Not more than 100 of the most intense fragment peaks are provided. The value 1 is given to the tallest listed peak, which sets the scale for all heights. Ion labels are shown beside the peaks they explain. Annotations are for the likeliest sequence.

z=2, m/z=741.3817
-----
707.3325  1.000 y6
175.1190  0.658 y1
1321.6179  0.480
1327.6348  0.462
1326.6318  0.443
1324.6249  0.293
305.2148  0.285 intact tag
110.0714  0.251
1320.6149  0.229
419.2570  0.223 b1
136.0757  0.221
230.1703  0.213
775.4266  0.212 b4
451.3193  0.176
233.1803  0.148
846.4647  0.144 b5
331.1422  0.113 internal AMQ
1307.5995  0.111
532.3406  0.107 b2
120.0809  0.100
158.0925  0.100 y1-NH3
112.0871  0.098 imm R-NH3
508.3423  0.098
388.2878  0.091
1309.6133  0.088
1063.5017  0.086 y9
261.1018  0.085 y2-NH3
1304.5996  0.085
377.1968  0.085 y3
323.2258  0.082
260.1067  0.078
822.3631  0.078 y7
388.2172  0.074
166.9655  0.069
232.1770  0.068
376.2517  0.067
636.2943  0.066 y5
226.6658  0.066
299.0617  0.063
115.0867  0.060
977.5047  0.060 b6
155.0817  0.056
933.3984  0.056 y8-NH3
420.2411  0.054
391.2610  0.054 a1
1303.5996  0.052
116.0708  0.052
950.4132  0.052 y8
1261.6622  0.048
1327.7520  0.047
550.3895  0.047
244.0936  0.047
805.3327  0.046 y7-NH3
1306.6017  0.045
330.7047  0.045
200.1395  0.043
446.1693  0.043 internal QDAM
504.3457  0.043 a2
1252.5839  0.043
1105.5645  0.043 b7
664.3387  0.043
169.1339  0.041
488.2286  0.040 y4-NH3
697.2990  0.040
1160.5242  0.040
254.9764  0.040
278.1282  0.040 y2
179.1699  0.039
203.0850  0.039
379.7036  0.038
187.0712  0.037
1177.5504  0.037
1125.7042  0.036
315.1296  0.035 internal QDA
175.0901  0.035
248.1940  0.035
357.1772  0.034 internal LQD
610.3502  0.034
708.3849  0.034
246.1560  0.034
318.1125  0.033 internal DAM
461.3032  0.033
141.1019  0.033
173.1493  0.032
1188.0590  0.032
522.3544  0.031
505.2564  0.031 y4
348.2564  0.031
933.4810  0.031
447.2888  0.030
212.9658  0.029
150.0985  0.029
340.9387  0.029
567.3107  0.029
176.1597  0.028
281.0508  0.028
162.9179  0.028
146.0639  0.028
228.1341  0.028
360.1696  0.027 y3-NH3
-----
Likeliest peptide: [+304.2071]-NLQDAMQVCR
P(correct): 99%
Error: +2.5 ppm | Bonds covered: 9 of 9 | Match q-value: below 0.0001 | From protein: T-complex protein 1 subunit gamma (CCT3, P49368) | Organism: Homo sapiens | Order taken from the database: none

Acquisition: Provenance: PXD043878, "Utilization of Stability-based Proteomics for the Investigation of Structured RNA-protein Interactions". Material from Homo sapiens was analysed. The sample: strain: LNCaP; material: nuclear lysate. The peptides come from proteins digested with trypsin. Data were collected with HCD fragmentation on Orbitrap Exploris 480.